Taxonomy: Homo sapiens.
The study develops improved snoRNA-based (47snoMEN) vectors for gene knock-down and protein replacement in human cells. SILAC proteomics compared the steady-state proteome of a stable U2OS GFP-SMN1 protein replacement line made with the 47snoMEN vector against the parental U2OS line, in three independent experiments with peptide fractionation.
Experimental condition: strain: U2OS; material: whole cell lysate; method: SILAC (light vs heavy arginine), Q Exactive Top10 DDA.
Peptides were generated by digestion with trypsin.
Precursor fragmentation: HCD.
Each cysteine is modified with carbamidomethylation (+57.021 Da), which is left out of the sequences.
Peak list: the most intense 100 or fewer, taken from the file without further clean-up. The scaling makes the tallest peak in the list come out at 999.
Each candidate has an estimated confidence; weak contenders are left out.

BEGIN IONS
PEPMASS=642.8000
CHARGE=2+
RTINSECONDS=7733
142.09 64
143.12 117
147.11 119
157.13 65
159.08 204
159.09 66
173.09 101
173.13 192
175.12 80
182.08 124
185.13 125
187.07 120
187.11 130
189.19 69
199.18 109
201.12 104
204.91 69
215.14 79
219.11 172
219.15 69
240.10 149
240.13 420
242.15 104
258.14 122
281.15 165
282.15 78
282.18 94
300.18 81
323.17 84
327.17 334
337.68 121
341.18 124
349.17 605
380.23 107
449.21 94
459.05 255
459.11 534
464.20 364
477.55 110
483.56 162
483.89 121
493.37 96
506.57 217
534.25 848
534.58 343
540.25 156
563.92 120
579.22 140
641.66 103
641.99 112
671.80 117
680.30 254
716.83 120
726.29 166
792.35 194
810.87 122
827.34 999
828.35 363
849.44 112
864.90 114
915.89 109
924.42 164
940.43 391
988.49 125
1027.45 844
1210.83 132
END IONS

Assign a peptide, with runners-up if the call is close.
ASVSITFDN(deam)SDK (prob. 99%)

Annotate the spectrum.
m/z 147.11: y1
m/z 349.17: y3
m/z 464.20: y4
m/z 579.22: y5
m/z 726.29: y6
m/z 827.34: y7
m/z 940.43: y8
m/z 1027.45: y9
m/z 159.08: b2
m/z 258.14: b3
m/z 240.13: b3-H2O
m/z 327.17: b4-H2O

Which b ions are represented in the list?
b2 and b3.